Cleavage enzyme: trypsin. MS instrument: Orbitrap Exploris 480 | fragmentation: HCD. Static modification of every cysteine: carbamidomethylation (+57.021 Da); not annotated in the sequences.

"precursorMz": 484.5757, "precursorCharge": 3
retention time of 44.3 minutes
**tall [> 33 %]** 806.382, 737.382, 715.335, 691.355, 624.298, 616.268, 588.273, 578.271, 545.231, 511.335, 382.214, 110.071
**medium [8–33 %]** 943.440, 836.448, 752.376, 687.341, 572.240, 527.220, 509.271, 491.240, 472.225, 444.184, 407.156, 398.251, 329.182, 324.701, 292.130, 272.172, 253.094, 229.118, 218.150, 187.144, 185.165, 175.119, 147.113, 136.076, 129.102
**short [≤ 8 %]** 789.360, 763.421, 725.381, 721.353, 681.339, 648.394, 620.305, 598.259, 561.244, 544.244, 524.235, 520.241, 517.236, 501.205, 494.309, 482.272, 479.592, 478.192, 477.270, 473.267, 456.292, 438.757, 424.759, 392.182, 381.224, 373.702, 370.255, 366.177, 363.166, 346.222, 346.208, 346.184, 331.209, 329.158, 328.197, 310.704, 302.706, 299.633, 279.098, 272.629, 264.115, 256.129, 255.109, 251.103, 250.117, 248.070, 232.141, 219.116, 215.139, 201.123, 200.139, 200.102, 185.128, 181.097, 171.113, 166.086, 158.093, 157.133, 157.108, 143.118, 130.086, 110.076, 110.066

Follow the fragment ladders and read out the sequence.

The precursor at m/z 484.5757 with charge 3+ has a neutral mass of 1450.705 Da.

y-ion series, C-terminus onward, starting at 19.018 (water plus a proton):
y1 147.113: +128.095 = K
y2 218.150: +71.037 = A
y3 346.208: +128.058 = Q
y4 509.271: +163.063 = Y
y5 624.298: +115.027 = D
y6 737.382: +113.084 = L/I
y7 836.448: +99.066 = V
End of the y ladder to MH+: 615.26 = a gap (residues unknown)

b ions: N-terminus first, starting mass one proton (1.007):
b ion 329.158: +328.151 = a gap (residues unknown)
b ion 444.184: +115.026 = D
b ion 545.231: +101.047 = T
b ion 616.268: +71.037 = A
b ion 715.335: +99.067 = V
b ion 943.440: +228.105 = a gap that fits D + L/I, or E + V, or M + P, or N + N (order open)

The steps fix (328.151 Da)DTAVLDYQAK, where a mass stands for residues that they leave open. Each L may be isoleucine.

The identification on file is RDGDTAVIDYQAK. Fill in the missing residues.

Gap 328.151 -> RDG (328.150)
Calculated mass 1450.705 Da; observed 1450.705 Da.

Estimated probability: 0.99
Marked peaks: 129.102: y1-H2O, 130.086: y1-NH3, 136.076: imm Y, 147.113: y1, 200.139: y2-H2O, 201.123: y2-NH3, 218.150: y2, 255.109: b2-NH3, 264.115: b5-H2O++, 299.633: b6-H2O++, 328.197: y3-H2O, 329.158: b3, 329.182: y3-NH3, 346.208: y3, 363.166: internal YQA, 392.182: internal IDY, 407.156: internal DYQ, 444.184: b4, 472.225: b9++, 478.192: internal DYQA, 509.271: y4, 517.236: a5, 520.241: internal IDYQ, 527.220: b5-H2O, 545.231: b5, 588.273: a6, 598.259: b6-H2O, 616.268: b6, 624.298: y5, 687.341: a7, 715.335: b7, 737.382: y6, 836.448: y7, 943.440: b9
Further peaks fit a co-eluting peptide: RVAAIHDISCVGR/3 at m/z 485.26, with 175.119: y1, 232.141: y2, 331.209: y3, 398.251: b4, 491.240: y4, 511.335: b5, 578.271: y5, 648.394: b6, 691.355: y6, 763.421: b7, 806.382: y7